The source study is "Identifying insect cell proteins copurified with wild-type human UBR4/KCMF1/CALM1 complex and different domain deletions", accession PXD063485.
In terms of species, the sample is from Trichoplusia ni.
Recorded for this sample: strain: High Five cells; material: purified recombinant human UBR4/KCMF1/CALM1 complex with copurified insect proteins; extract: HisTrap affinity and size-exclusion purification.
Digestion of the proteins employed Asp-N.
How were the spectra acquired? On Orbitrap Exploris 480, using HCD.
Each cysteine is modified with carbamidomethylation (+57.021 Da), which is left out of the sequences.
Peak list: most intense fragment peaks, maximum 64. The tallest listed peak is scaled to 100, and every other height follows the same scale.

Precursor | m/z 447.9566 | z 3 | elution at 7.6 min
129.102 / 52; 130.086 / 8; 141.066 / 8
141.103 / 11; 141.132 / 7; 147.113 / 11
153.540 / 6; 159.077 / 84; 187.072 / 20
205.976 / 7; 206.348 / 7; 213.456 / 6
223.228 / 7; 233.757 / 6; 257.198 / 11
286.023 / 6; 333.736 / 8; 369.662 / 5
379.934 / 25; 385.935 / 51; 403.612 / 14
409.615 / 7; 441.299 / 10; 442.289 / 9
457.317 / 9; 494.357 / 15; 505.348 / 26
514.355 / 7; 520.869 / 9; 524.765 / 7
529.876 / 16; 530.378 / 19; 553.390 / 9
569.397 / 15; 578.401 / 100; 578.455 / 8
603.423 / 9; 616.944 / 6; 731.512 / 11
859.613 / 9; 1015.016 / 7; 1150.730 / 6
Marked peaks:
* 578.401 = y10^2+
* 159.077 = a2
* 129.102 = y1-H2O
* 385.935 = y10^3+
* 187.072 = b2
* 530.378 = y9^2+ iso1
* 529.876 = y9^2+
* 494.357 = y8^2+
* 569.397 = y10-H2O^2+
* 257.198 = y2-H2O
* 731.512 = y6
* 147.113 = y1
* 859.613 = y7
* 457.317 = int KKLS
* 520.869 = y9-H2O^2+
* 603.423 = y5
* 130.086 = y1-NH3
* 409.615 = y11^3+
Putative IDs:
  DAPAKKKLSKKK 99%
PTMs: none | Precursor error: -1.8 ppm | Intensity explained: 67% | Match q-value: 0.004 | Protein's organism: Trichoplusia ni | Neutral mass: 1340.848 Da | Termini: one end was not made by the enzyme